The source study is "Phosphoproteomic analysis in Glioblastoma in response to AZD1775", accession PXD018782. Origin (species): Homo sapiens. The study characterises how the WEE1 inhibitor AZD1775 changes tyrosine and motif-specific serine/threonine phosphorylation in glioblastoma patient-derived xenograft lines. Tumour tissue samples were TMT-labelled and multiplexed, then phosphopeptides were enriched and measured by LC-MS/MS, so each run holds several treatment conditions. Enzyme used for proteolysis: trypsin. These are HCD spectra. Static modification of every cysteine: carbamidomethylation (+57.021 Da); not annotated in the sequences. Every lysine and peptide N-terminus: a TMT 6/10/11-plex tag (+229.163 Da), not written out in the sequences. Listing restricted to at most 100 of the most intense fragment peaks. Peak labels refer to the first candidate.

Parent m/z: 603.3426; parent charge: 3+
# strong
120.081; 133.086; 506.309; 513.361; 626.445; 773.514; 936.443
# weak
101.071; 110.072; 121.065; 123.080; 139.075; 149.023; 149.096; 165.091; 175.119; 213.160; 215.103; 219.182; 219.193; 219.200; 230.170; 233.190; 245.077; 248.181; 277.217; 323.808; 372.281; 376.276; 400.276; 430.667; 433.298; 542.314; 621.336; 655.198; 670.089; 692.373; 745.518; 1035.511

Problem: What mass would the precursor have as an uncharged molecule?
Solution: 1807.006 Da. Working: subtract the proton mass 1.00728 from the m/z, then multiply by 3.

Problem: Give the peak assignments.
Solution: 120.08 is Imm-F; 626.45 is b4; 513.36 is b3; 773.51 is b5; 936.44 is y8; 506.31 is y4; 400.28 is b2; 230.17 is intact tag; 175.12 is y1; 692.37 is y6; 621.34 is y5; 245.08 is int(DE); 1035.51 is y9; 745.52 is a5; 215.10 is int(VD); 372.28 is a2

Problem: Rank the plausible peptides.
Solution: GLLLFVDEADAFLR, secure, 99%